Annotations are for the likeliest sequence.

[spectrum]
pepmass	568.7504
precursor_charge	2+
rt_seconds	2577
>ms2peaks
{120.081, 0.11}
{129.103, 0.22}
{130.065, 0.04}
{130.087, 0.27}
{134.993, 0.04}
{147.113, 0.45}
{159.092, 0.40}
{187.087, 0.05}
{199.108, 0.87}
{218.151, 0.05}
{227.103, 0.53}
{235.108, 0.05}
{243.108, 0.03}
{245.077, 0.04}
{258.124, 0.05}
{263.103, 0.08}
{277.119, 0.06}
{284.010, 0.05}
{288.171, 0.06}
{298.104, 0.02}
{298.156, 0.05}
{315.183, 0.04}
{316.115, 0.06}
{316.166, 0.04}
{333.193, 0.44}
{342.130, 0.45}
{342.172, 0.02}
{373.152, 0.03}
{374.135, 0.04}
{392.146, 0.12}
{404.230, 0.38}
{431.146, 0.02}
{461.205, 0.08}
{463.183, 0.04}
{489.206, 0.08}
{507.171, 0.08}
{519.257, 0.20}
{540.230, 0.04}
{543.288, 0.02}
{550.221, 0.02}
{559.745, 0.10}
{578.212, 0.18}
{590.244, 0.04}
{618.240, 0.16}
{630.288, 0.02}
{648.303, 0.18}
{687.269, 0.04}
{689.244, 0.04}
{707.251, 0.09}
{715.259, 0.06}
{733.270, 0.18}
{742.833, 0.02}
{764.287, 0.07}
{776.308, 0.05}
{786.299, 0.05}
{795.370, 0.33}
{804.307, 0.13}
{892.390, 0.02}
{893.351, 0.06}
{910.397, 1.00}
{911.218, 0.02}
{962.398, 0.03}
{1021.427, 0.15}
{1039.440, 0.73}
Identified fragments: 910.397 is y7, 199.108 is a2, 1039.440 is y8, 227.103 is b2, 342.130 is b3, 147.113 is y1, 333.193 is y2, 159.092 is imm(W), 404.230 is y3, 795.370 is y6, 130.087 is y1-NH3, 129.103 is y1-H2O, 519.257 is y4, 648.303 is y5, 733.270 is b6, 618.240 is b5, 1021.427 is y8-H2O, 804.307 is b7, 392.146 is int. EDF, 120.081 is imm(F), 559.745 is prec-H2O++, 507.171 is int. DFED, 263.103 is int. DF, 715.259 is b6-H2O, 316.115 is int. EDA, 277.119 is int. FE, 235.108 is int. DF-CO, 258.124 is int. AW, 786.299 is b7-H2O, 776.308 is a7, 245.077 is int. ED, 590.244 is a5, 315.183 is y2-H2O, 463.183 is int. FEDA, 374.135 is int. EDF-H2O, 316.166 is y2-NH3, 373.152 is int. DAW, 892.390 is y7-H2O, 630.288 is y5-H2O, 298.104 is int. EDA-H2O
First choice: PEDFEDAWK 0.99
Mods: none
Precursor error: +3.6 ppm
Intensity explained: 87%
Bond coverage: 8 of 8
Protein: Transducin-like enhancer protein 6 (TLE6, Q9H808)

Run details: Biological source: Homo sapiens. Fragmentation method: HCD.